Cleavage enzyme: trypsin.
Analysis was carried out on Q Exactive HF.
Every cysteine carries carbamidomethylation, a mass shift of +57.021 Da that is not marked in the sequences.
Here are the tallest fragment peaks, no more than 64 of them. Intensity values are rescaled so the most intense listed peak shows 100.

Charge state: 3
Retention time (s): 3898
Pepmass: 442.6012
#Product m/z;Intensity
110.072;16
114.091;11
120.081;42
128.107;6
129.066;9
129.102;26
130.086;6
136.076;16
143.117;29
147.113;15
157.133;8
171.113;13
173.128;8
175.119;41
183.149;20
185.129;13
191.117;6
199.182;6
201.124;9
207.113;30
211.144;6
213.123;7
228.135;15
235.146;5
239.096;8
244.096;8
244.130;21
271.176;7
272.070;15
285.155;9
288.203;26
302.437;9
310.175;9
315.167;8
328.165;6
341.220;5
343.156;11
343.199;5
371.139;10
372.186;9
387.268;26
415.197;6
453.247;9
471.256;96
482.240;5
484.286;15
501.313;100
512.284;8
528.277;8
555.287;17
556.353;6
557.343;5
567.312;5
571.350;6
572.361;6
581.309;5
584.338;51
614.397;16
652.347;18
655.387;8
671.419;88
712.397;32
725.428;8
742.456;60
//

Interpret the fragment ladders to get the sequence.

At charge 3+, a precursor m/z of 442.6012 gives a neutral mass of 1324.782 Da.

y series, read from the C-terminus, starting from water plus a proton (19.018):
y1 175.119: +156.101 = R
y2 288.203: +113.084 = L/I
y3 387.268: +99.065 = V
y4 501.313: +114.045 = N
y5 614.397: +113.084 = L/I
y6 671.419: +57.022 = G
y7 742.456: +71.037 = A
Subtracting the last y ion from MH+: 583.33 = a stretch that the mass alone does not identify

b ladder from the N-terminus, baseline proton = 1.007:
b2 244.130: +243.123 = possibly D + K, or R + S
b3 315.167: +71.037 = A
b4 372.186: +57.019 = G
b5 471.256: +99.070 = V
b6 584.338: +113.082 = L/I
b? 712.397: +128.059 = possibly Q, or A + G

Sequence with mass gaps: (243.123 Da)AGVLAGLNVLR. Mass does not tell L from I, so L stands for either.

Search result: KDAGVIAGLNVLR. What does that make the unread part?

KD accounts for the 243.123 gap (calc. 243.122).
Calculated mass 1324.783 Da; observed 1324.782 Da.

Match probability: 99%
Identified fragments: 175.119 = y1 +R, 288.203 = y2 +L, 387.268 = y3 +V, 501.313 = y4 +N, 614.397 = y5 +L, 671.419 = y6 +G, 742.456 = y7 +A, 244.130 = b2 +KD, 315.167 = b3 +A, 372.186 = b4 +G, 471.256 = b5 +V, 584.338 = b6 +I, 712.397 = b8 +AG, 271.176 = y2-NH3, 484.286 = y4-NH3, 725.428 = y7-NH3, 453.247 = b5-H2O, 567.312 = b6-NH3, 129.066 = internal AG, 143.117 = internal GL-CO, 157.133 = internal IA-CO, 171.113 = internal GL, 185.129 = internal IA, 228.135 = internal LN, 285.155 = internal GLN, 341.220 = internal AGVI